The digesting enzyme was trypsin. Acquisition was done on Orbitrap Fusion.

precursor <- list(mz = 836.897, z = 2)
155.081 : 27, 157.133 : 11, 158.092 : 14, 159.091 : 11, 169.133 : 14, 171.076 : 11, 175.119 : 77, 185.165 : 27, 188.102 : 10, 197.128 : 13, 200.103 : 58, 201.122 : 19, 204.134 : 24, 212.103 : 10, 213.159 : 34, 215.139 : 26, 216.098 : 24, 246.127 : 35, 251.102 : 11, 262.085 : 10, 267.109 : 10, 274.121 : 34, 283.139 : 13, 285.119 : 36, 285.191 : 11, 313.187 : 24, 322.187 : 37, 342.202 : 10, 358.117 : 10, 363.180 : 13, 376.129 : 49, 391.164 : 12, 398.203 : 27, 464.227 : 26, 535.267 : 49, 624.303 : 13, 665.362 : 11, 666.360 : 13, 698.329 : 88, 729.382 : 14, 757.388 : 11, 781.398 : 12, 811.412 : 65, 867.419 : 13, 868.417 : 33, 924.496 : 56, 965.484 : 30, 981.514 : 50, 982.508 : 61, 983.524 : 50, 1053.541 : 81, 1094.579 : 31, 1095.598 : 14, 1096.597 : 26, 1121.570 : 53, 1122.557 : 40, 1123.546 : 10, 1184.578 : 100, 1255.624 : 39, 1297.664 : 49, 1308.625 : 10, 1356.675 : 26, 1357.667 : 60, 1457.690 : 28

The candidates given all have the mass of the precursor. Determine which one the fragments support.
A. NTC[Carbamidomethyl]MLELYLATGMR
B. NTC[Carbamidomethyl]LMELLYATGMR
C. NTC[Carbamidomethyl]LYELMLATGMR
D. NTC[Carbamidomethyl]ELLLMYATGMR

Candidate B. Ion matches (b and y): 11 for A, 13 for B, 9 for C and 9 for D.

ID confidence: near certain
Peaks accounted for:
* 1184.578 = y10
* 698.329 = y6
* 1053.541 = y9
* 175.119 = y1
* 811.412 = y7
* 924.496 = y8
* 376.129 = b3
* 535.267 = y5
* 1297.664 = y11
* 1457.690 = y12
* 464.227 = y4
* 216.098 = b2
* 158.092 = y1-NH3
* 363.180 = y3
* 358.117 = b3-H2O
* 188.102 = a2